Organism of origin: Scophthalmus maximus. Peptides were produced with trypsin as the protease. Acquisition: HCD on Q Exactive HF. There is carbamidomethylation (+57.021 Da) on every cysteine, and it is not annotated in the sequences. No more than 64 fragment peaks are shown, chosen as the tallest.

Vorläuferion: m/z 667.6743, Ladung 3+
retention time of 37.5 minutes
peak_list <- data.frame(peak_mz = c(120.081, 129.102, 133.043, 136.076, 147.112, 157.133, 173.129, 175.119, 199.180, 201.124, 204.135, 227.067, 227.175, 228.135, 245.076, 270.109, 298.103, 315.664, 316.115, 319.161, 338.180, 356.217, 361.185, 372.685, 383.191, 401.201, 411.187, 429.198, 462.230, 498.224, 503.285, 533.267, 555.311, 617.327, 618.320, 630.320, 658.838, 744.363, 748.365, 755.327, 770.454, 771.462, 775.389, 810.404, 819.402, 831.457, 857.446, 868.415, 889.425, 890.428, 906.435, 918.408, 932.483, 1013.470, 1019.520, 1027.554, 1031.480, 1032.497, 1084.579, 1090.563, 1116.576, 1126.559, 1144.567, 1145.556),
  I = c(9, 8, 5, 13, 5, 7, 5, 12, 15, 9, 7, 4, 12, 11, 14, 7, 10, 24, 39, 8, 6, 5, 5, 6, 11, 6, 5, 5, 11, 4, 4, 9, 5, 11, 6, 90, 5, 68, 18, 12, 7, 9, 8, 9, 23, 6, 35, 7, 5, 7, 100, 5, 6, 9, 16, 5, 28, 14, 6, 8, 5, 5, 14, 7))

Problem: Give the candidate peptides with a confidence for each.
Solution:
1. LLEAQTCTGGIINPATGER, firm, 99%

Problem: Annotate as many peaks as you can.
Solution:
y6+: 630.320
y7+: 744.363
y8+: 857.446
b10+: 1031.480
y6++: 315.664
a2+: 199.180
b11+: 1144.567
b2+: 227.175
y1+: 175.119
int. IN: 228.135
y4+: 462.230
y5+: 533.267
b10-H2O+: 1013.470
y11+: 1084.579
y7++: 372.685
b3+: 356.217
b11-H2O+: 1126.559
y3+: 361.185
y10+: 1027.554
b5+: 555.311
Imm-C(cam): 133.043
a11+: 1116.576

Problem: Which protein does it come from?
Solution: Desmoplakin-like (F2P81_000545, A0A6A4TXT8), residues 2537 to 2555 (shared; other genes: 2).